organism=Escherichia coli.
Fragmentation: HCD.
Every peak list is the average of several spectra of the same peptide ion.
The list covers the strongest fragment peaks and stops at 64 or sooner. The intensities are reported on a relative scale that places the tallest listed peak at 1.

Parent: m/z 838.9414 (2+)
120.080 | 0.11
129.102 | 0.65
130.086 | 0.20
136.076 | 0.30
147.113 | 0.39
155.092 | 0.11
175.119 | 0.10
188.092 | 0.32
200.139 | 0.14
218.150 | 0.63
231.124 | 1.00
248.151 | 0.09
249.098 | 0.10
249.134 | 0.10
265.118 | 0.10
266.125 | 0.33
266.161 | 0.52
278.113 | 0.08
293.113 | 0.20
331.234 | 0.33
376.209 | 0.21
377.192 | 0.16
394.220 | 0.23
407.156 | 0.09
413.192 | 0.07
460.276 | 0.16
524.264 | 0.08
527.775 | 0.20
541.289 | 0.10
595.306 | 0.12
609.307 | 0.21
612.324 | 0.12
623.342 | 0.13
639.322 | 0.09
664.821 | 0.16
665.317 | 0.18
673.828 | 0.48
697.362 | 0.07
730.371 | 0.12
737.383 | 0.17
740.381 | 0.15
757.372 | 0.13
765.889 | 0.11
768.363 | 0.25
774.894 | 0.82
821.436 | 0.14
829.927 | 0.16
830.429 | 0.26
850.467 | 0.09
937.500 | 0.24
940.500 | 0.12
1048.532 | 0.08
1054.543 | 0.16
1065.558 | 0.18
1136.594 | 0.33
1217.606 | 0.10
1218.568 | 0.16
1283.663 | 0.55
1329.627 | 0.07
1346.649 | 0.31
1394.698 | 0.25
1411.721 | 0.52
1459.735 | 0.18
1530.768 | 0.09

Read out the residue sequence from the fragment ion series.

Precursor (2+) at m/z 838.9414: neutral mass 1675.868 Da.

y series from the C-terminal end, starting value H2O + H+ (19.018):
y1 147.113: +128.095 = K
y2 218.150: +71.037 = A
y3 331.234: +113.084 = L/I
y4 460.276: +129.042 = E
y5 623.342: +163.066 = Y
y6 737.383: +114.041 = N
y7 850.467: +113.084 = L/I
y8 937.500: +87.033 = S
y9 1065.558: +128.058 = Q
y10 1136.594: +71.036 = A
y11 1283.663: +147.069 = F
y12 1411.721: +128.058 = Q
Delta mass, final y ion to intact peptide (MH+): 265.15 = a gap (could be H + K, in either order)

Take a proton (1.007) as the start and read the b series from the N-terminus:
b2 266.161: +265.154 = a gap (could be H + K, in either order)
b3 394.220: +128.059 = Q
b4 541.289: +147.069 = F
b5 612.324: +71.035 = A
b6 740.381: +128.057 = Q
b8 940.500: +200.119 = a gap (could be L/I + S, or T + V, in either order)
b9 1054.543: +114.043 = N
b10 1217.606: +163.063 = Y
b11 1346.649: +129.043 = E
b12 1459.735: +113.086 = L/I
b13 1530.768: +71.033 = A
Gap from the last b ion to MH+ - H2O: 128.10 = K

Result: (265.154 Da)QFAQSLNYELAK, incomplete where a mass is shown. I and L are not distinguished.

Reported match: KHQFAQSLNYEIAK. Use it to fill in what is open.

265.154: KH, 265.154 by calculation
The whole peptide comes to 1675.868 Da, against 1675.868 measured.

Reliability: firm, 99%
What each peak is:
120.080,F immonium
129.102,y1-18
130.086,y1-17
136.076,Y immonium
147.113,y1
200.139,y2-18
218.150,y2
248.151,b2-18
249.134,b2-17
265.118,int(YE-28)
266.125,int(HQ)
266.161,b2
278.113,int(NY)
293.113,int(YE)
331.234,y3
376.209,b3-18
377.192,b3-17
394.220,b3
407.156,int(NYE)
413.192,int(HQF)
460.276,y4
524.264,b4-17
527.775,b9^2
541.289,b4
609.307,b10^2
612.324,b5
623.342,y5
664.821,b11-18^2
665.317,b11-17^2
673.828,b11^2
697.362,y12-18^2
730.371,b12^2
737.383,y6
740.381,b6
757.372,b13-17^2
765.889,b13^2
774.894,y13^2
830.429,p-17^2
850.467,y7
937.500,y8
940.500,b8
1048.532,y9-17
1054.543,b9
1065.558,y9
1136.594,y10
1217.606,b10
1283.663,y11
1329.627,b11-17
1346.649,b11
1394.698,y12-17
1411.721,y12
1459.735,b12
1530.768,b13